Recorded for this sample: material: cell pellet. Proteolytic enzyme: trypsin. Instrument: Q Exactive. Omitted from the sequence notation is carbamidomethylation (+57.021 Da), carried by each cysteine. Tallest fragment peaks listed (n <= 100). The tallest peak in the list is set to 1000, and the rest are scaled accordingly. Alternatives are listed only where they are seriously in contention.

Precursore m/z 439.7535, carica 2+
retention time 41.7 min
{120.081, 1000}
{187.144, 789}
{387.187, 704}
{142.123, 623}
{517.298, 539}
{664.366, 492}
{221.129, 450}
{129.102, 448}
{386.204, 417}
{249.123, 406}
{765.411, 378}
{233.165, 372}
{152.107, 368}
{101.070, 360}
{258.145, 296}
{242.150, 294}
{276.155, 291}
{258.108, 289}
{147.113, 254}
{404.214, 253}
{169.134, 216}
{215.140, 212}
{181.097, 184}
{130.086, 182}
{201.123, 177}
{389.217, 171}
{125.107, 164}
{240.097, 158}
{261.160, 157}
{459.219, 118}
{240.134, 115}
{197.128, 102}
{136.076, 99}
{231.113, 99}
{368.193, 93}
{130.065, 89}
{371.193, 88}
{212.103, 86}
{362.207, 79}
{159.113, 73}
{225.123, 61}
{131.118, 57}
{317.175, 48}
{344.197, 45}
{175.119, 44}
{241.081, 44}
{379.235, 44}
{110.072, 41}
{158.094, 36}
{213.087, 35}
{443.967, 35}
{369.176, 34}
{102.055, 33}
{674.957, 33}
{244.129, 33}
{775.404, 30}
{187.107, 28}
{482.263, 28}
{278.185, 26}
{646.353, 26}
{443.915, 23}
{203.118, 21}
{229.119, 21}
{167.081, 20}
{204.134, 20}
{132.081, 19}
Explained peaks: imm F (120.081), a(2) (187.144), y(3)-NH3 (387.187), y(4) (517.298), y(5) (664.366), internal-TF-CO (221.129), y(1)-H2O (129.102), y(3)-H2O (386.204), internal-TF (249.123), y(6) (765.411), internal-FL-CO (233.165), imm Q (101.070), y(2)-H2O (258.145), internal-LQ (242.150), y(2) (276.155), internal-QE (258.108), y(1) (147.113), y(3) (404.214), b(2) (215.140), y(1)-NH3 (130.086), internal-FLQ (389.217), internal-QE-H2O (240.097), internal-FL (261.160), b(2)-H2O (197.128), internal-TF-H2O (231.113), internal-LQE (371.193), b(3) (362.207), b(3)-H2O (344.197), imm E (102.055), y(5)-H2O (646.353)
Best match: LTFLQEK, firm
Calculated mass: 877.4909 Da
Mass error: +1.7 ppm
Backbone bonds with an ion: 6 of 6
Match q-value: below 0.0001